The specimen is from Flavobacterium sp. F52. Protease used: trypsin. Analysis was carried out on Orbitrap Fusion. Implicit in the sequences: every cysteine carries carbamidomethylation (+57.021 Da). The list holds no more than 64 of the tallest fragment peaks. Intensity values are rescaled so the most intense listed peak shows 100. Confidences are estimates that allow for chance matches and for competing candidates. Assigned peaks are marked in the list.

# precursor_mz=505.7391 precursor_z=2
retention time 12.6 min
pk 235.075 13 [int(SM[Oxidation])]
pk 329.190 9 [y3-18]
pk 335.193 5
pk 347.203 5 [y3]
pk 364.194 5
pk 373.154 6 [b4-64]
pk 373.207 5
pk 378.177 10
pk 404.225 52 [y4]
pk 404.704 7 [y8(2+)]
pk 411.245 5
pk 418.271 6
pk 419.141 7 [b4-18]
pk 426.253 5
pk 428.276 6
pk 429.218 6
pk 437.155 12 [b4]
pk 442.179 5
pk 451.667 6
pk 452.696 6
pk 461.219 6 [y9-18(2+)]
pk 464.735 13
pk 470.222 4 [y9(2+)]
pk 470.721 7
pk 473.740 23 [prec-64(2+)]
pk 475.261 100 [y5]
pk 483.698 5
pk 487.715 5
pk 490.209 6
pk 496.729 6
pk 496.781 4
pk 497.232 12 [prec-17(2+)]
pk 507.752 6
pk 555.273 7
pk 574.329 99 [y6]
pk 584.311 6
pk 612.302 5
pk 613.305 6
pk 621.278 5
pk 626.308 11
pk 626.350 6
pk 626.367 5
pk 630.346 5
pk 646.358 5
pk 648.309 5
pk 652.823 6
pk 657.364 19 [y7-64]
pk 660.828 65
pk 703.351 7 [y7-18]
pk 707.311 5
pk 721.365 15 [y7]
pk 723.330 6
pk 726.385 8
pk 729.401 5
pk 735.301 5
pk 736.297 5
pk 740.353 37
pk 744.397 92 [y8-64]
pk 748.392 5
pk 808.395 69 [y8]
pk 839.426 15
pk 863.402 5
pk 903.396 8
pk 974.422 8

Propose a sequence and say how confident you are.
AMSM[Oxidation]VAGTAR
Est. probability: 99%
Could also be: -
Probably co-isolated: TAVNAGYTSK, charge 2, m/z 506.26; its peaks: y3 335.19, y5 555.27, y7 740.35, y8 839.43